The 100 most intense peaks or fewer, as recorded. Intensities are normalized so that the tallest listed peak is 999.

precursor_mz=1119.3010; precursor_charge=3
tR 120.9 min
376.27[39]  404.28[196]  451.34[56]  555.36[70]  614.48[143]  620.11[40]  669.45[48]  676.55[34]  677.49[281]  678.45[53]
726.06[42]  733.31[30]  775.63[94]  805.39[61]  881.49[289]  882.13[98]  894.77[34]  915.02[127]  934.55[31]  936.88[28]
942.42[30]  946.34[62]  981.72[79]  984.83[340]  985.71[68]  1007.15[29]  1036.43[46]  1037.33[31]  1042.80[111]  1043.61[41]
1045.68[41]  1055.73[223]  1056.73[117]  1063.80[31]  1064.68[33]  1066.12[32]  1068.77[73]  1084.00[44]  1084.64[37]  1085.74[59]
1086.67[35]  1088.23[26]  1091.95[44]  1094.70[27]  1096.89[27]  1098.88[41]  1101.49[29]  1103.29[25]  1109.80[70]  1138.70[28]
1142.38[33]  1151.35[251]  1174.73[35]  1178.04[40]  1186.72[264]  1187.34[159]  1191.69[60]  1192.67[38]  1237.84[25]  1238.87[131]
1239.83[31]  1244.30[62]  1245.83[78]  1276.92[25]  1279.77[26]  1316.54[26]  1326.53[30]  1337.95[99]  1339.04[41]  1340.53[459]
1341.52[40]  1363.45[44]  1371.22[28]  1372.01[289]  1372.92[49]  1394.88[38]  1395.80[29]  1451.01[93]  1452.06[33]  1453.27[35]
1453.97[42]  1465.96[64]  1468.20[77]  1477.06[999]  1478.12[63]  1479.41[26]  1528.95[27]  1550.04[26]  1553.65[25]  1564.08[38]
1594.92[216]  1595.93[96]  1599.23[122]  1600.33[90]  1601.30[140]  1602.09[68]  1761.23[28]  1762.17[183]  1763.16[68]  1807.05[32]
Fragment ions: y1 451.34, y3 677.49, y4 1109.80, y5 1238.87, y6 1337.95, y7 1451.01, y7(2+) 726.06, y8 1550.04, y8(2+) 775.63, y10 1762.17, y10(2+) 881.49, y11(2+) 946.34, y12(2+) 981.72, y13(2+) 1045.68, y15(2+) 1151.35, y16(2+) 1186.72, y17(2+) 1244.30, y18(2+) 1279.77, y20(2+) 1372.01, y20(3+) 915.02, y22(2+) 1477.06, b1 404.28, b3 614.48, b8 1055.73, b11 1394.88, b12 1465.96, b13 1594.92, b15 1807.05, b20(2+) 1340.53, b7 or y22(3+) 984.83, y3+i 678.45, b8+i 1056.73, y5+i 1239.83, y6+i 1339.04, b11+i 1395.80, y7+i 1452.06, b13+i 1595.93, y10+i 1763.16
Plausible peptides: {"(tmtpro)-VPLPSADAPNQAEPDVLVEK(tmtpro)PEK(tmtpro)": "very strong, 99%"}
Modified residues: a TMTpro tag on the N-terminus, a TMTpro tag on K20 and a TMTpro tag on K23 | Formula: C132[13C]21H250N30[15N]6O46 | Theoretical neutral mass: 3354.8857 Da | Precursor mass error: -1.3 ppm | Matched intensity: 66% | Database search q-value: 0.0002 | From protein: PDZ domain-containing protein 8 (PDZD8, Q8NEN9) | Position in protein: 599-621 | Taxon: Homo sapiens

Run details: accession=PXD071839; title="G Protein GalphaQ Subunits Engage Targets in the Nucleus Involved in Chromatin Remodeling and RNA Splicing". Organism of origin: Homo sapiens. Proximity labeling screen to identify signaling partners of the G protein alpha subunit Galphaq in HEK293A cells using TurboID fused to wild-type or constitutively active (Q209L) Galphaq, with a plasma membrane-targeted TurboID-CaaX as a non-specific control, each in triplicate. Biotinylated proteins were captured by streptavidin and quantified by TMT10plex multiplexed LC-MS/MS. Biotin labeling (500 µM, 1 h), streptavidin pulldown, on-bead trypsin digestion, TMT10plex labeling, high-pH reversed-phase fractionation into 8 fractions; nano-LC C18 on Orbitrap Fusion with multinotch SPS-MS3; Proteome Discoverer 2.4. Protein digestion was performed with trypsin. The instrument in this experiment was Orbitrap Fusion; ions were fragmented by CID. Fragment m/z values are accurate only to about 0.5.